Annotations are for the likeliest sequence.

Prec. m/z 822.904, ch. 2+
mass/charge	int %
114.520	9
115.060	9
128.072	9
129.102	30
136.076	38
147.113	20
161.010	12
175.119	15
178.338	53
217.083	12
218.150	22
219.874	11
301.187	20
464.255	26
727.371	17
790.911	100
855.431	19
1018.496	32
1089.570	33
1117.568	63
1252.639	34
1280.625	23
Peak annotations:
| m/z | ion |
|---|---|
| 147.113 | y1+ +K |
| 218.150 | y2+ +A |
| 727.371 | b7+ |
| 855.431 | b8+ +Q |
| 1018.496 | b9+ +Y |
| 1117.568 | b10+ +V |
| 1280.625 | b11+ +Y |
| 129.102 | y1-H2O+ |
| 301.187 | y3-CH4SO+ |
| 1089.570 | a10+ |
| 790.911 | precursor-CH4SO++ |
| 136.076 | imm Y |
Best candidate: (ac)-AATLGRDQYVYM(ox)AK
Certainty: high, 99%
Formula: C72H113N19O23S; Monoisotopic mass: 1643.7977 Da; Cleavages seen: 7 of 13

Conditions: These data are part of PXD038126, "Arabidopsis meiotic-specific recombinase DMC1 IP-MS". The sample was obtained from Arabidopsis thaliana. Anti-FLAG immunoprecipitation; reduction with DTT, acrylamide alkylation, FASP trypsin digestion; nanoLC (EASY-nLC 1200, C18) coupled to Orbitrap Fusion Lumos, HCD data-dependent MS/MS; Proteome Discoverer/Mascot search with lysine ubiquitination. Digestion protease: trypsin. MS/MS on Orbitrap Fusion Lumos, fragmentation by HCD.